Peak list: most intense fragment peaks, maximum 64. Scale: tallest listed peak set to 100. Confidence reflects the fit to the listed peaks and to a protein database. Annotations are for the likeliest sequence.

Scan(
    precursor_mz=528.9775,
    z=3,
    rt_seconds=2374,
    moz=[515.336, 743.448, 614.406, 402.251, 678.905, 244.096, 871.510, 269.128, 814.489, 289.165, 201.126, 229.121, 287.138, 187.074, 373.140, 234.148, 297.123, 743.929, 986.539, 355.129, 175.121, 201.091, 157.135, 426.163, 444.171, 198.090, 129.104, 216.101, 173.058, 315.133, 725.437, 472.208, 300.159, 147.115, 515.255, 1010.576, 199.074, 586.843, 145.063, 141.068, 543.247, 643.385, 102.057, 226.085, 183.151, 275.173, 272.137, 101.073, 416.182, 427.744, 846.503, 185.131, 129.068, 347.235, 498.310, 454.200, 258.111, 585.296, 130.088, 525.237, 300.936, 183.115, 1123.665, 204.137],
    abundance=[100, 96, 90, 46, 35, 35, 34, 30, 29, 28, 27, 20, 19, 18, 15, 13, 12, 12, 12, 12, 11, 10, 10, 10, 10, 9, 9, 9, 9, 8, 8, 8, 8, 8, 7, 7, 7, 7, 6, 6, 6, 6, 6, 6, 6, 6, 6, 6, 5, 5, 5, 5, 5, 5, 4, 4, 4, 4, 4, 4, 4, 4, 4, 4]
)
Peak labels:
  147.115 y1
  234.148 y2
  347.235 y3
  586.843 y10++
  643.385 y11++
  678.905 y12++
  229.121 b2
  300.159 b3
  129.104 y1-H2O
  130.088 y1-NH3
  201.126 a2
  101.073 imm. Q
  102.057 imm. E
Ranked matches:
- VEAITRPTQIEISK 90%
Matched intensity: 16%
Backbone bonds with an ion: 6 of 13
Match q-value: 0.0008

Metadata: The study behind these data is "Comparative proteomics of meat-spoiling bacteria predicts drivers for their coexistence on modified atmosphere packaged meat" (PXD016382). Sample details: material: bacterial cells; medium: meat simulation medium; time: exponential growth phase. Enzyme used for proteolysis: trypsin. Data were collected with HCD fragmentation on Q Exactive HF-X.